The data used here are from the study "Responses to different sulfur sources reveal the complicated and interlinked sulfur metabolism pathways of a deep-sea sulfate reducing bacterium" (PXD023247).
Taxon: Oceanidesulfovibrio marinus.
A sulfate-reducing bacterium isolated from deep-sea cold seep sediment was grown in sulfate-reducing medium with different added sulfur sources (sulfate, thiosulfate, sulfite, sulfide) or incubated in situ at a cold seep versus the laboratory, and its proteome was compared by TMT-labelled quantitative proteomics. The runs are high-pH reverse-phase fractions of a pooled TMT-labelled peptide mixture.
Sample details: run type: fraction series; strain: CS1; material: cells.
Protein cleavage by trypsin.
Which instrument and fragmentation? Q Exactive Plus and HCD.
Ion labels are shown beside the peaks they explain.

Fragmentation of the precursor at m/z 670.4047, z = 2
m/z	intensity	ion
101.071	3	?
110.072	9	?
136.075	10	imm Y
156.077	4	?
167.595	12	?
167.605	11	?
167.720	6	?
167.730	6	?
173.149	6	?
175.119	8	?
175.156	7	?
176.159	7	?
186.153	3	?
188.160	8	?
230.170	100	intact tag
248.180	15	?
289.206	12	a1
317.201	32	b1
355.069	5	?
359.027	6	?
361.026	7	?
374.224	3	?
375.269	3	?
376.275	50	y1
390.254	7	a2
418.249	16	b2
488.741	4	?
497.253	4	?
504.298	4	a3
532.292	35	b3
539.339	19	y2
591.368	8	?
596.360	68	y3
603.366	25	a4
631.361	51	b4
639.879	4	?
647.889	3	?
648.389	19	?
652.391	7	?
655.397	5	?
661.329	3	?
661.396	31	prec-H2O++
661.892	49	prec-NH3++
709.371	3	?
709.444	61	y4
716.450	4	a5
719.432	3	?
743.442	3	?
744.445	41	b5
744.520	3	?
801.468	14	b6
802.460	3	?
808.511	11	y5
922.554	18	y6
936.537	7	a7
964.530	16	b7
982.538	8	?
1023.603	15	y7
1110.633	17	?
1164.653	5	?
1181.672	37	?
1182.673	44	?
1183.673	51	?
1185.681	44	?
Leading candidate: [TMT6plex]-STNVLGYK[TMT6plex]
Probability: 0.99
Competing matches: n/a
Modifications: a TMT 6/10/11-plex tag on the N-terminus and a TMT 6/10/11-plex tag on K8
Elemental formula: C55[13C]8H104N12[15N]2O17
Calculated monoisotopic mass: 1338.7913 Da
Error: +2.6 ppm
Bonds covered: 7 of 7
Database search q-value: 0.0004
Measured neutral mass: 1338.795 Da